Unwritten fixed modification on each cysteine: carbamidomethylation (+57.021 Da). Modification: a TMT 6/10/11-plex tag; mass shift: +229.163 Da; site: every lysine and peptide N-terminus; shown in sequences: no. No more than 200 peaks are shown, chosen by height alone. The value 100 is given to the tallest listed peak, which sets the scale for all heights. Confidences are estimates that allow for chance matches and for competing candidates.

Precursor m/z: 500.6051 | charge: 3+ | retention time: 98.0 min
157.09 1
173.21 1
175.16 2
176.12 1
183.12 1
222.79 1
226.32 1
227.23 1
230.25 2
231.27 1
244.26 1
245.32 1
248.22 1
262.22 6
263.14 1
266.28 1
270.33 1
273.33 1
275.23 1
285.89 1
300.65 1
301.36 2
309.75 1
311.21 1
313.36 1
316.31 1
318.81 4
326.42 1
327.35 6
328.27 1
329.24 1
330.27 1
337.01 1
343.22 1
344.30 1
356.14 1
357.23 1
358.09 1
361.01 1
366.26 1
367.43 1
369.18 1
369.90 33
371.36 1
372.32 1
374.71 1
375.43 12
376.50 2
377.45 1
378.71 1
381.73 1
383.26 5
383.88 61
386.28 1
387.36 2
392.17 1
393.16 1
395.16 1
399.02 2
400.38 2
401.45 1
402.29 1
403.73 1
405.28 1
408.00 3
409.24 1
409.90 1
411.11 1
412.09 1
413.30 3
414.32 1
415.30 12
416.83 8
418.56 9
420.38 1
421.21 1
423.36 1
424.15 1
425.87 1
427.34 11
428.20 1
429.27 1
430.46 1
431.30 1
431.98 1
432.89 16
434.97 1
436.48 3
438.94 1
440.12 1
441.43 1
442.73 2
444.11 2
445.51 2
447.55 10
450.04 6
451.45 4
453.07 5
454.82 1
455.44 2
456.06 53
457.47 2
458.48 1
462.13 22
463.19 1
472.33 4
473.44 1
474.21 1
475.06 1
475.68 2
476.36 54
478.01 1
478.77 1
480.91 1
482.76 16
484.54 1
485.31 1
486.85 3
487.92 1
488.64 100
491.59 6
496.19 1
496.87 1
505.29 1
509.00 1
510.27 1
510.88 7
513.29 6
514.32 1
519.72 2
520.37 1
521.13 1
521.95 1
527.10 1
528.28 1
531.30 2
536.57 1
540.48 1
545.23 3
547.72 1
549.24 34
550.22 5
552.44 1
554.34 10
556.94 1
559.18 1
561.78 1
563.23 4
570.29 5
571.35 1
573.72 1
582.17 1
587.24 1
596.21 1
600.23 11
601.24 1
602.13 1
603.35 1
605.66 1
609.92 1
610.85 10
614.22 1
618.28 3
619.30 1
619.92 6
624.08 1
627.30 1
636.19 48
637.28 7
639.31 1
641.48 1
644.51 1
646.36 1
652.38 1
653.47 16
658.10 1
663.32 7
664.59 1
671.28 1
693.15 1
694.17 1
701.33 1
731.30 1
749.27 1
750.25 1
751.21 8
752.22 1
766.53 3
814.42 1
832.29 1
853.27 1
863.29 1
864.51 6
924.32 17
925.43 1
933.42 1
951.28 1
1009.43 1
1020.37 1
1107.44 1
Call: LGLGT[Phospho]LSSSLSR (very high, 99%)
Elemental formula: C58[13C]4H112N16[15N]O23P
Calculated monoisotopic mass: 1498.7959 Da
Mass error: -1.6 ppm
Bonds covered: 9 of 11
Protein: Myotubularin-related protein 5 (SBF1, O95248)
Protein positions: 1134-1145
Precursor neutral mass: 1498.793 Da
Annotated peaks:
262.22  y2
462.13  y4
549.24  y5
636.19  y6
318.81  y6++
375.43  y7++
513.29  b3
570.29  b4
751.21  b5
864.51  b6
432.89  b6++
476.36  b7++
519.72  b8++
563.23  b9++
619.92  b10++
663.32  b11++
444.11  y4-H2O
416.83  y8-H3PO4++
653.47  b5-H3PO4
766.53  b6-H3PO4
383.88  b6-H3PO4++
427.34  b7-H3PO4++
554.34  b9-H2O++
610.85  b10-H2O++
463.19  y4 isotope
514.32  b3 isotope
550.22  y5 isotope
571.35  b4 isotope
637.28  y6 isotope
752.22  b5 isotope

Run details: Organism(s): Homo sapiens. Recorded for this sample: strain: HEK293T; material: cells; extract: phosphopeptide enrichment (Fe-NTA); fraction: 1. Digestion of the proteins employed trypsin. The instrument in this experiment was Orbitrap Fusion Lumos; ions were fragmented by CID. The fragment scans are low resolution (about ±0.5 m/z).